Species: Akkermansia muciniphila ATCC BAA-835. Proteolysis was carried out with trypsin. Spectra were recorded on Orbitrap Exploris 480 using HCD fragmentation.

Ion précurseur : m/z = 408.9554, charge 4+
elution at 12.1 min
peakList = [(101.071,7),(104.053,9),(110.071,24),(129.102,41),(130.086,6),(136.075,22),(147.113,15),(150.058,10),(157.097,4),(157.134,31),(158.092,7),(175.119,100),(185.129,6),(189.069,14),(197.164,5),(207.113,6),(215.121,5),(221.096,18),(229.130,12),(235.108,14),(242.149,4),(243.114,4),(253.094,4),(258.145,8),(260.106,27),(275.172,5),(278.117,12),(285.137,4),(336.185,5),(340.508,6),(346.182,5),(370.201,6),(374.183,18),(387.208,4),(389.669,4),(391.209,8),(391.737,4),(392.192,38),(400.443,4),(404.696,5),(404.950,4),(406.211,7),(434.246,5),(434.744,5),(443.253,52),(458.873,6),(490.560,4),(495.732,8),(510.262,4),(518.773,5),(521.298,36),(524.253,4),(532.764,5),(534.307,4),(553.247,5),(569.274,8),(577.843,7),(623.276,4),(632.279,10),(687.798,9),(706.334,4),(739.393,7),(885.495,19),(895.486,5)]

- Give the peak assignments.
  y1 +K = 147.113, y2 +Q = 275.172, y3 +M = 406.211, y4 +Y = 569.274, y4^2 = 285.137, y5 +H = 706.334, y7^2 +HF = 495.732, y8^2 +D = 553.247, y10^2 +SA = 632.279, b9^2 = 532.764, y1-18 = 129.102, y1-17 = 130.086, y2-17 = 258.145, y10-18^2 = 623.276, y11-17^2 = 687.798, b9-17^2 = 524.253, p-17^4 = 404.696, immonium Q = 101.071, immonium M = 104.053, immonium H = 110.071, immonium Y = 136.075, p-17^4 13C = 404.950

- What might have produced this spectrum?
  {"KLQSADHFHYMQK": "99%"}